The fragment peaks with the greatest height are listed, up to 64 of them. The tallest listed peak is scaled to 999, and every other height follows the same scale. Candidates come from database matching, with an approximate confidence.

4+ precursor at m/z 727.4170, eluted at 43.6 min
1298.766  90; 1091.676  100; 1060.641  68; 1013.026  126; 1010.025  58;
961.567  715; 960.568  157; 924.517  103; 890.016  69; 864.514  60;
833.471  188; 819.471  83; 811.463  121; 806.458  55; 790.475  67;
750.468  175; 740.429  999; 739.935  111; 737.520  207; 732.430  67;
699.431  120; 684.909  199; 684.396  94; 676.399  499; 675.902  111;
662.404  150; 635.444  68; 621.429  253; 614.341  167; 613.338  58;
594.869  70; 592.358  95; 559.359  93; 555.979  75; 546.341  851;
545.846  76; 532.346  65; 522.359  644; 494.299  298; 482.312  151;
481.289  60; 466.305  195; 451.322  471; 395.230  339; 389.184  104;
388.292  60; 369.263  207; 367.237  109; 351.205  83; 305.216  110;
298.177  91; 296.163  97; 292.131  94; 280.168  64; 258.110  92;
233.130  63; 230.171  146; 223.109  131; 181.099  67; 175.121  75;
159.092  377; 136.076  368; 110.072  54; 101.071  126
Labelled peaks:
| m/z | ion |
|---|---|
| 451.32 | y_1+ +K(+304.21) |
| 522.36 | y_2+ +A |
| 621.43 | y_3+ +V |
| 750.47 | y_4+ +E |
| 737.52 | b_1+ +(+304.21)-K(+304.21) |
| 369.26 | b_1++ |
| 482.31 | b_3++ +PE |
| 1091.68 | b_4+ +Q |
| 546.34 | b_4++ |
| 594.87 | b_5++ +P |
| 676.40 | b_6++ +Y |
| 740.43 | b_7++ +Q |
| 833.47 | b_8++ +W |
| 890.02 | b_9++ +L |
| 924.52 | b_10-H2O++ |
| 258.11 | int. EQ |
| 292.13 | int. YQ |
| 389.18 | int. QPY |
| 101.07 | imm(Q) |
| 136.08 | imm(Y) |
| 159.09 | imm(W) |
| 305.22 | whole tag |
Leading candidate: (+304.21)-K(+304.21)PEQPYQWLSYQEVAK(+304.21)
Confidence: 99%
Mods: a TMTpro tag on the N-terminus, a TMTpro tag on K1 and a TMTpro tag on K16
Mass error: +7.9 ppm
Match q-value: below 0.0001
Species: Mus musculus

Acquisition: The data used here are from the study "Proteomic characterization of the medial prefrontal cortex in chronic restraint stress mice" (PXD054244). The sample under study is from Mus musculus. Sample details: material: medial prefrontal cortex. The protease here was trypsin. Spectra from Orbitrap Fusion Lumos.